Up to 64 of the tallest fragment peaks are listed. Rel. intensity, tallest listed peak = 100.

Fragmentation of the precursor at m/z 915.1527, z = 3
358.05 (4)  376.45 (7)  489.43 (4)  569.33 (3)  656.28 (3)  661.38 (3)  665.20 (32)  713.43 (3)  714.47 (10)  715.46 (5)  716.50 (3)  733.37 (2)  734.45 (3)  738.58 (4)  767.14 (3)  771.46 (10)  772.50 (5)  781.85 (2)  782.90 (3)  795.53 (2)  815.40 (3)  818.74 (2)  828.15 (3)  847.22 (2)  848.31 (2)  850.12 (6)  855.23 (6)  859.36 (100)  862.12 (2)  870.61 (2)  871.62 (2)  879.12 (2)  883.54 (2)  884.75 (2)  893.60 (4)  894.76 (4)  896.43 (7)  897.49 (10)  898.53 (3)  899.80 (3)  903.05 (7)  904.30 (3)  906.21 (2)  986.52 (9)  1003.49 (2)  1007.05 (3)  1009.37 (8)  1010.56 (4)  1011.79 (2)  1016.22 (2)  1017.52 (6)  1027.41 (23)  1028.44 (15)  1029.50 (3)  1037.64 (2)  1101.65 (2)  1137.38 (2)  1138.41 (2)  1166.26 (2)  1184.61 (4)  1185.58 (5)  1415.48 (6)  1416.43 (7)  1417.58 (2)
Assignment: LSVLEEDQLPSGFPTIDMGPQLK[+229.1629], 99%
Elemental formula: C120[13C]4H200N27[15N]O39S
Precursor error: +0.4 ppm
Intensity explained: 60%
Backbone bonds with an ion: 11 of 22
Protein match: Receptor-type tyrosine-protein phosphatase F (Ptprf, A2A8L5)
Position in protein: 122-144
Organism: Mus musculus
Observed mass: 2742.436 Da
Residues the ladder does not order: L1-L4, E6-L9, P10-S11, P14-I16, D17-M18, P20-Q21
Fragment ions:
* 489.43 = y2
* 665.20 = y10++
* 714.47 = y4
* 715.46 = y4 13C
* 738.58 = y11++
* 767.14 = y12++
* 771.46 = y5
* 772.50 = y5 13C
* 859.36 = y14++
* 896.43 = b8-H2O
* 897.49 = b8-NH3
* 898.53 = b8-NH3 13C
* 1017.52 = y7
* 1027.41 = b9
* 1028.44 = b9 13C
* 1101.65 = y18++
* 1166.26 = y19++
* 1184.61 = b22++

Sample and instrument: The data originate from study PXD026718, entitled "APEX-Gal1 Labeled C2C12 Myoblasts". Species: Mus musculus. Conditions of this sample: strain: C2C12; material: myoblast cells; treatment: APEX-galectin-1 proximity labeling; extract: streptavidin enrichment of biotinylated proteins. Protein digestion was performed with trypsin. Instrument used: Orbitrap Fusion. Fragmentation used: CID. Fragment tolerance: 0.5 m/z.